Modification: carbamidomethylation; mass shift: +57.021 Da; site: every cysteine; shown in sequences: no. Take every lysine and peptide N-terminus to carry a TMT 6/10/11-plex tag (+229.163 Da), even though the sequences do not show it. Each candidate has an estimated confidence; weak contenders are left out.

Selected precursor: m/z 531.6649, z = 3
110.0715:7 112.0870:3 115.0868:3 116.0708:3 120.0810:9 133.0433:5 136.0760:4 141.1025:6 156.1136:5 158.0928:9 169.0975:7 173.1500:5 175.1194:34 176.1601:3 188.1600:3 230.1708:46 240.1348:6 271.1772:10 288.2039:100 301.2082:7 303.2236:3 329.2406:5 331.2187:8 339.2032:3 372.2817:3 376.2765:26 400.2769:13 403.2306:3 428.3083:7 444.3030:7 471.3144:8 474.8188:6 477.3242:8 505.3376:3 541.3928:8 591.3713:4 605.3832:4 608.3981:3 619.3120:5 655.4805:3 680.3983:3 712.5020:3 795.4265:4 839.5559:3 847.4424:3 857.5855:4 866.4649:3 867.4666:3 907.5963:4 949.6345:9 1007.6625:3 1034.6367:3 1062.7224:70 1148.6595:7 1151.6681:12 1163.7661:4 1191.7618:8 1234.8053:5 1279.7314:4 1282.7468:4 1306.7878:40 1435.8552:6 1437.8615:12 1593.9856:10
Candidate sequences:
- TLFKLEDLR: almost certain, 99%
Modified residues: only the fixed ones
Calculated monoisotopic mass: 1591.9703 Da
Precursor error: +1.6 ppm
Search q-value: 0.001
Species: Homo sapiens
Measured neutral mass: 1591.973 Da
Order taken from the database: L5-E6
Fragment assignments: R-NH3 immonium at 112.0870 | F immonium at 120.0810 | y1-NH3+ at 158.0928 | y1+ at 175.1194 | tag ion at 230.1708 | y2-NH3+ at 271.1772 | y2+ at 288.2039 | a1+ at 303.2236 | b1+ at 331.2187 | y3+ at 403.2306 | b2+ at 444.3030 | b4++ at 474.8188 | b3+ at 591.3713

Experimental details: The sample analysed here came from Homo sapiens. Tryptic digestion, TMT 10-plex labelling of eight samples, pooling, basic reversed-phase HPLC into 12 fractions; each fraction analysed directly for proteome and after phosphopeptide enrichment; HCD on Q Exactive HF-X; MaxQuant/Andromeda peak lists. Conditions of this sample: strain: iPSC line with NKX2-1 GFP and SFTPC tdTomato reporters; material: iPSC-derived alveolar epithelial type 2 cells; genotype: doxycycline-inducible KRAS G12D in AAVS1; extract: whole proteome; tmt mix: doxycycline vs vehicle. Digestion protease: trypsin. What were the spectra measured on? Q Exactive HF-X. Where isotope peaks gave a fragment's charge, it was converted to its singly charged m/z.